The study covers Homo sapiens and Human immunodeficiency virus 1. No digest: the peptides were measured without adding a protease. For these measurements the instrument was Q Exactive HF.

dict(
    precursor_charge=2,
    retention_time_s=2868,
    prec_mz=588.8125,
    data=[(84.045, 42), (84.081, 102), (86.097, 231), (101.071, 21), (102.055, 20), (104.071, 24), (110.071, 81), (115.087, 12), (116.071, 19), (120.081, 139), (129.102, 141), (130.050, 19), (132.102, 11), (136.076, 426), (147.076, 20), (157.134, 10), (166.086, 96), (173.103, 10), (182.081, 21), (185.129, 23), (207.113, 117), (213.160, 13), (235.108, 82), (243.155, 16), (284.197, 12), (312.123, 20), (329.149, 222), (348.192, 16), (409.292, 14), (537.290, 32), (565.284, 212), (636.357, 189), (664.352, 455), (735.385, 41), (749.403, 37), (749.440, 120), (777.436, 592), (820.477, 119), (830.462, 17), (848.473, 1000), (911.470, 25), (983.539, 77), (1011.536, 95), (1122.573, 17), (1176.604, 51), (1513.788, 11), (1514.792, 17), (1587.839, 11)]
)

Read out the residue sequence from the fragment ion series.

For precursor m/z 588.8125 and charge 2+: neutral mass 1175.610 Da.

y series, read from the C-terminus, beginning at water plus a proton (19.018):
y1 166.086: +147.068 = F
y2 329.149: +163.063 = Y
y ion 749.403: +420.254 = a stretch that the mass alone does not identify
From: last y ion; to: whole peptide (MH+); difference: 427.21 = a stretch that the mass alone does not identify

b ladder (N-terminus first), start = proton (1.007):
b ion 565.284: +564.277 = a stretch that the mass alone does not identify
b ion 664.352: +99.068 = V
b ion 777.436: +113.084 = L/I
b ion 848.473: +71.037 = A
b ion 1011.536: +163.063 = Y
Interval from the last b ion to the full peptide (MH+ less H2O): 147.07 = F

Joining the ladders at b 565.284 and y 749.403: 137.06 = H

These singly charged ions give only part of the sequence: [427.21 Da]HVLAYF. L is written for L/I.

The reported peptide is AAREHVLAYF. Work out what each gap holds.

427.21: AARE, 427.218 by calculation
Total: 1175.609 Da calculated, 1175.610 Da from the precursor.

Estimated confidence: 99%
Annotation:
- 84.045: imm E-H2O
- 86.097: imm L/I
- 102.055: imm E
- 110.071: imm H
- 115.087: a2+
- 120.081: imm F
- 136.076: imm Y
- 157.134: internal LA-CO
- 166.086: y1+
- 185.129: internal LA
- 207.113: internal AY-CO
- 213.160: internal VL
- 235.108: internal AY
- 284.197: internal VLA
- 329.149: y2+
- 348.192: internal LAY
- 537.290: a5+
- 565.284: b5+
- 636.357: a6+
- 664.352: b6+
- 749.403: y6+
- 749.440: a7+
- 777.436: b7+
- 820.477: a8+
- 830.462: b8-H2O+
- 848.473: b8+
- 983.539: a9+
- 1011.536: b9+